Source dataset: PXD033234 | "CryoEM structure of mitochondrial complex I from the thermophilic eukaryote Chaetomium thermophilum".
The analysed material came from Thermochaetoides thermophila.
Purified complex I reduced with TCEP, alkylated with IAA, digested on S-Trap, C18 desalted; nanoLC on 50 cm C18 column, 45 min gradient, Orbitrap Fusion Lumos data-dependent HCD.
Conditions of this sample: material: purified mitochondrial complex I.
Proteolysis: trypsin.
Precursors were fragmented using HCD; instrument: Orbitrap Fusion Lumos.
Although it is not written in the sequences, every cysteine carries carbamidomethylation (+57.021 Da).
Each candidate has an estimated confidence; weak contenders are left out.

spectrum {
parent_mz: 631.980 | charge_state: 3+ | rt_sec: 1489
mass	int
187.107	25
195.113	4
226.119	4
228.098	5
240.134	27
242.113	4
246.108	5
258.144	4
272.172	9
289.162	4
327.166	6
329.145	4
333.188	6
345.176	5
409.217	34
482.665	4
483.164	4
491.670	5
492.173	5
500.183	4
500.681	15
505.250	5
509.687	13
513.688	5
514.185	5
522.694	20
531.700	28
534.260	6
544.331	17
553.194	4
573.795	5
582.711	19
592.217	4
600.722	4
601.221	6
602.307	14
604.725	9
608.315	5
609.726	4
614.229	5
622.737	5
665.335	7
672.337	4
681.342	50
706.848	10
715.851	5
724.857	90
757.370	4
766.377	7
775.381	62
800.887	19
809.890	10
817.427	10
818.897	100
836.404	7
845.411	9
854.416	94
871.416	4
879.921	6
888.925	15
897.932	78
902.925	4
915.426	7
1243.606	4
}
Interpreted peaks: 544.331 (y4) | 817.427 (y7 +ASD) | 409.217 (y7(2+)) | 573.795 (y10(2+) +TLD) | 602.307 (y11(2+) +G) | 681.342 (y13(2+) +TG) | 724.857 (y14(2+) +S) | 775.381 (y15(2+) +T) | 818.897 (y16(2+) +S) | 854.416 (y17(2+) +A) | 897.932 (y18(2+) +S) | 187.107 (b2 +VS) | 258.144 (b3 +A) | 345.176 (b4 +S) | 915.426 (y8-17) | 1243.606 (y12-17) | 672.337 (y13-18(2+)) | 715.851 (y14-18(2+)) | 766.377 (y15-18(2+)) | 809.890 (y16-18(2+)) | 845.411 (y17-18(2+)) | 888.925 (y18-18(2+)) | 240.134 (b3-18) | 327.166 (b4-18) | 228.098 (internal-SAS-18) | 246.108 (internal-SAS)
Matches: {"VSASTSTGGTLDASDRNVR": "confident"}
Mods: none; Explained intensity: 71%; Taxon: Chaetomium thermophilum; Precursor neutral mass: 1892.918 Da; Stretches of unproven order: T7-G8, T10-D12, A13-D15, R16-R19